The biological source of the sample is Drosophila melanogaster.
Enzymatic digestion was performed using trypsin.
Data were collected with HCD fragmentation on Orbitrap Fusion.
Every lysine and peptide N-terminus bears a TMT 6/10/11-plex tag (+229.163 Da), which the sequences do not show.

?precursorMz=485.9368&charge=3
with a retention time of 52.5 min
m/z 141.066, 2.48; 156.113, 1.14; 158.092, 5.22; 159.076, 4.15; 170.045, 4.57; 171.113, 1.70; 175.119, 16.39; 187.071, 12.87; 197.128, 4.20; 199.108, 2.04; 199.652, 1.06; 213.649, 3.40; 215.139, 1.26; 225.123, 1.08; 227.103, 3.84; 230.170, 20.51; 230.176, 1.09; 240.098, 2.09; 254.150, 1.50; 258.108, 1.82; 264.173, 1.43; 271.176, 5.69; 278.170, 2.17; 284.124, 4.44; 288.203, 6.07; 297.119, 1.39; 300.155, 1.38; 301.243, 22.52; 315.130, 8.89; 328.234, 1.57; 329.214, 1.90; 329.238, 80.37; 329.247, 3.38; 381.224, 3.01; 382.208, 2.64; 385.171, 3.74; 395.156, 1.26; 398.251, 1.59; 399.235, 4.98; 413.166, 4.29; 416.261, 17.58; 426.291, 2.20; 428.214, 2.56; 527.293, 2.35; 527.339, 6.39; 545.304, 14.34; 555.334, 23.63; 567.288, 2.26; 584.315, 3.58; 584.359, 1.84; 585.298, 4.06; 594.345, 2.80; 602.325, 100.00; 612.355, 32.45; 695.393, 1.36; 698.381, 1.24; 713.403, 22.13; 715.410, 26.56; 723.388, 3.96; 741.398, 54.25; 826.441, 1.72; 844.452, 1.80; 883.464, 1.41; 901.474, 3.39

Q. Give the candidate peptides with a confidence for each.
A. VPEGELGEQLR (prob. 99%)

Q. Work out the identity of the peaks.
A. 158.09 [y1-NH3]; 159.08 [int(EG-CO)]; 171.11 [int(LG)]; 175.12 [y1]; 187.07 [int(EG)]; 199.11 [int(PE-CO)]; 227.10 [int(PE)]; 230.17 [cleaved tag]; 240.10 [int(EQ-H2O)]; 258.11 [int(EQ)]; 271.18 [y2-NH3]; 284.12 [int(PEG)]; 288.20 [y2]; 297.12 [int(GEQ-H2O)]; 300.16 [int(GEL)]; 301.24 [a1]; 315.13 [int(GEQ)]; 329.24 [b1]; 398.25 [y3-H2O]; 399.24 [y3-NH3]; 413.17 [int(PEGE)]; 416.26 [y3]; 426.29 [b2]; 428.21 [int(LGEQ)]; 527.29 [y4-H2O]; 527.34 [a3]; 545.30 [y4]; 555.33 [b3]; 584.32 [y5-H2O]; 584.36 [a4]; 585.30 [y5-NH3]; 594.35 [b4-H2O]; 602.33 [y5]; 612.36 [b4]; 698.38 [y6-NH3]; 713.40 [a5]; 715.41 [y6]; 723.39 [b5-H2O]; 741.40 [b5]; 826.44 [y7-H2O]; 844.45 [y7]; 883.46 [y8-H2O]; 901.47 [y8]

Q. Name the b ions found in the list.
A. b1, b2, b3, b4 and b5.

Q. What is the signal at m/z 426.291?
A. The peak at m/z 426.291 belongs to b2, i.e. the first 2 residues (VP), charge 1+.